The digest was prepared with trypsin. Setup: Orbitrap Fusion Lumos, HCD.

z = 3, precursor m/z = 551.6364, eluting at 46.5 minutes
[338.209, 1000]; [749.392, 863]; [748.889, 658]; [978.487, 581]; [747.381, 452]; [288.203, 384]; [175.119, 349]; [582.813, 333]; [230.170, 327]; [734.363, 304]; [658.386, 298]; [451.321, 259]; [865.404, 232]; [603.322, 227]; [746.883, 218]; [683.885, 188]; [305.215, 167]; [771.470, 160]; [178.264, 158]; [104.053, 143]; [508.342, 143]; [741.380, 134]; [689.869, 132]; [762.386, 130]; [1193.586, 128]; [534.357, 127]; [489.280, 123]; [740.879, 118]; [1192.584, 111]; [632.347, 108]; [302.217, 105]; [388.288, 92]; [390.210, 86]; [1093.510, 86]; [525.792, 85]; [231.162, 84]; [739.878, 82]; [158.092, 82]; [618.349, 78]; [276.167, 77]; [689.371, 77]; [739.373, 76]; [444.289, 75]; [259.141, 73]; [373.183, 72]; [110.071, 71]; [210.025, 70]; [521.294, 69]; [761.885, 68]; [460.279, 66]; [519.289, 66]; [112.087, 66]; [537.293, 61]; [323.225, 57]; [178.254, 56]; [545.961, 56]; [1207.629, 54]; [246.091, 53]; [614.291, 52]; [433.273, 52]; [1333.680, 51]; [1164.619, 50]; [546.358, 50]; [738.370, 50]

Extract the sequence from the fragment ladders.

The uncharged mass of the precursor at m/z 551.6364 (3+) is 1651.887 Da.

y ions read from the C-terminal end; the starting point is water plus a proton (19.018):
y1 175.119: +156.101 = R
y2 276.167: +101.048 = T
y3 390.210: +114.043 = N
y4 489.280: +99.070 = V
y5 603.322: +114.042 = N
y6 734.363: +131.041 = M
y7 865.404: +131.041 = M
y8 978.487: +113.083 = L/I
y9 1093.510: +115.023 = D
y10 1192.584: +99.074 = V
MH+ - last y ion: 460.31 = R with the terminal +304.21

The match is the peptide [+304.2071]-RVDLMMNVNTR. Its calculated mass is 1651.882 Da. The steps do not tell L from I, so the letters chosen there are not shown by the ladders.

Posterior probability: 99%
Peak assignments:
y1: 175.119
y2: 276.167
y3: 390.210
y4: 489.280
y5: 603.322
y6: 734.363
y7: 865.404
y8: 978.487
y9: 1093.510
y10: 1192.584
b1^2+: 231.162
b3^2+: 338.209
b6^2+: 525.792
b7: 1164.619
b7^2+: 582.813
b8^2+: 632.347
b9^2+: 689.371
y1-NH3: 158.092
y2-NH3: 259.141
y3-NH3: 373.183
b3-NH3: 658.386
b4-NH3: 771.470
parent-NH3^3+: 545.961
int. MN: 246.091
Imm-M: 104.053
Imm-R-NH3: 112.087
intact tag: 305.215
y10 isotope: 1193.586